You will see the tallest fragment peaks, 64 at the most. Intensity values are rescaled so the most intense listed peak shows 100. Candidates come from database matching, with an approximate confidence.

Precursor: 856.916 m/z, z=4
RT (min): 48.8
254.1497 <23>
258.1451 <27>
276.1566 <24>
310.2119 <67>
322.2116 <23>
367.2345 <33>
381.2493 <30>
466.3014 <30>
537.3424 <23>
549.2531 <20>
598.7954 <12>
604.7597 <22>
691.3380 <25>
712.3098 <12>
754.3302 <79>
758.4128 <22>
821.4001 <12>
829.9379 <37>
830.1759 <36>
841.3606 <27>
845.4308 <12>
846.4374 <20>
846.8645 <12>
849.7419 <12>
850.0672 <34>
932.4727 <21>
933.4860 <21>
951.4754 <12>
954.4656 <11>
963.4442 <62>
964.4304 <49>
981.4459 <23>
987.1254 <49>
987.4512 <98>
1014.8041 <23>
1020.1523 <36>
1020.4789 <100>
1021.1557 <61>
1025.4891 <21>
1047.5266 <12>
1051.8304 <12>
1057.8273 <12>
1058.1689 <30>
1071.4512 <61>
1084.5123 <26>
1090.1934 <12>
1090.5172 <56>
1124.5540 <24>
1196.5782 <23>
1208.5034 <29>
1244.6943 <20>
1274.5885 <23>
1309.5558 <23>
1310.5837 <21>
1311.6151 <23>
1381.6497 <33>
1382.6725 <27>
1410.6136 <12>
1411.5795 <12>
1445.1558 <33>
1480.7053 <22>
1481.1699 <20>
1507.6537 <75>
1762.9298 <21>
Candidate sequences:
1. [Carbamidomethyl]-VPLVAPEDLRDDIIENAPTTHTEEYSGEEK, 80%
2. other, 20%
Ion assignments:
254.1497 <23> <b2>
258.1451 <27> <y2-H2O>
276.1566 <24> <y2>
310.2119 <67> <internal-PLV>
322.2116 <23> <n/a>
367.2345 <33> <b3>
381.2493 <30> <internal-PLVA>
466.3014 <30> <b4>
537.3424 <23> <b5>
549.2531 <20> <y5>
598.7954 <12> <n/a>
604.7597 <22> <y10^2>
691.3380 <25> <n/a>
712.3098 <12> <y6>
754.3302 <79> <y13^2>
758.4128 <22> <n/a>
821.4001 <12> <n/a>
829.9379 <37> <n/a>
830.1759 <36> <n/a>
841.3606 <27> <y7>
845.4308 <12> <n/a>
846.4374 <20> <n/a>
846.8645 <12> <y15^2>
849.7419 <12> <y22^3>
850.0672 <34> <n/a>
932.4727 <21> <n/a>
933.4860 <21> <n/a>
951.4754 <12> <n/a>
954.4656 <11> <n/a>
963.4442 <62> <y25^3>
964.4304 <49> <n/a>
981.4459 <23> <n/a>
987.1254 <49> <y26^3>
987.4512 <98> <y26^3 iso1>
1014.8041 <23> <n/a>
1020.1523 <36> <y27^3>
1020.4789 <100> <y27^3 iso1>
1021.1557 <61> <n/a>
1025.4891 <21> <n/a>
1047.5266 <12> <n/a>
1051.8304 <12> <n/a>
1057.8273 <12> <y28^3>
1058.1689 <30> <y28^3 iso1>
1071.4512 <61> <y9>
1084.5123 <26> <n/a>
1090.1934 <12> <y29^3>
1090.5172 <56> <n/a>
1124.5540 <24> <n/a>
1196.5782 <23> <n/a>
1208.5034 <29> <y10>
1244.6943 <20> <n/a>
1274.5885 <23> <n/a>
1309.5558 <23> <y11>
1310.5837 <21> <n/a>
1311.6151 <23> <n/a>
1381.6497 <33> <n/a>
1382.6725 <27> <n/a>
1410.6136 <12> <y12>
1411.5795 <12> <n/a>
1445.1558 <33> <n/a>
1480.7053 <22> <n/a>
1481.1699 <20> <n/a>
1507.6537 <75> <y13>
1762.9298 <21> <n/a>

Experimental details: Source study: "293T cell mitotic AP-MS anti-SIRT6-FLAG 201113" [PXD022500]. Taxon: Homo sapiens. Conditions of this sample: strain: HEK293T; material: cells; treatment: paclitaxel (mitotic arrest); time: mitosis; medium: DMEM with 10% fetal bovine serum; extract: anti-FLAG immunoprecipitation, in-gel digest. The protein sample was treated with trypsin for digestion. For these measurements the instrument was Q Exactive HF and fragmentation was done by HCD.